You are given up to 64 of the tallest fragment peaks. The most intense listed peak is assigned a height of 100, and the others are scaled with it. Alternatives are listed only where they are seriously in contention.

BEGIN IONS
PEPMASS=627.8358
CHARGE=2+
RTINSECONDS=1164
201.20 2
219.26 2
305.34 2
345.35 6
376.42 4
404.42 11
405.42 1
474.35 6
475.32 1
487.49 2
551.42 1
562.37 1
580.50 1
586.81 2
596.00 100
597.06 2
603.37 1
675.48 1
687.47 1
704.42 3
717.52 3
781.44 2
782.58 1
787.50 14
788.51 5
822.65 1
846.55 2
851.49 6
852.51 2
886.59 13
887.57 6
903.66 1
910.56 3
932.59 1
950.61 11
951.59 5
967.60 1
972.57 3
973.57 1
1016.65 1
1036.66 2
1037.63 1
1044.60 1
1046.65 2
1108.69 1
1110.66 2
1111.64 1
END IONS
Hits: {"(itraq8)-VM(ox)TEEGLR": "90%"}
Mods: an iTRAQ 8-plex tag on the N-terminus and oxidation on M2; Elemental formula: C45[13C]7H91N14[15N]O18S; Calculated monoisotopic mass: 1253.6592 Da; Intensity explained: 26%; Backbone bonds with an ion: 4 of 7; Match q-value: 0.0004; Observed mass: 1253.657 Da
Identified fragments:
404.42	b_1
950.61	b_6-NH3
474.35	y_4
345.35	y_3
851.49	y_7
951.59	b_6-NH3 iso1
376.42	a_1
704.42	y_6
910.56	b_5
781.44	b_4
852.51	y_7 iso1
405.42	b_1 iso1
782.58	b_4 iso1
475.32	y_4 iso1

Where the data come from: The material is from Rattus rattus. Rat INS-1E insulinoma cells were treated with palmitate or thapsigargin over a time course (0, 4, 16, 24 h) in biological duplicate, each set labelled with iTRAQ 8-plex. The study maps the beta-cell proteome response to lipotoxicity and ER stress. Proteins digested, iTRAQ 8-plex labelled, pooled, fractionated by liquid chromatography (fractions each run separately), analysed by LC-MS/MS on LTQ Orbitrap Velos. Sample conditions: material: INS-1E insulinoma cells; strain: INS-1E. The digest was prepared with trypsin. Spectra were recorded on LTQ Orbitrap Velos using CID fragmentation. The fragment scans are low resolution (about ±0.5 m/z).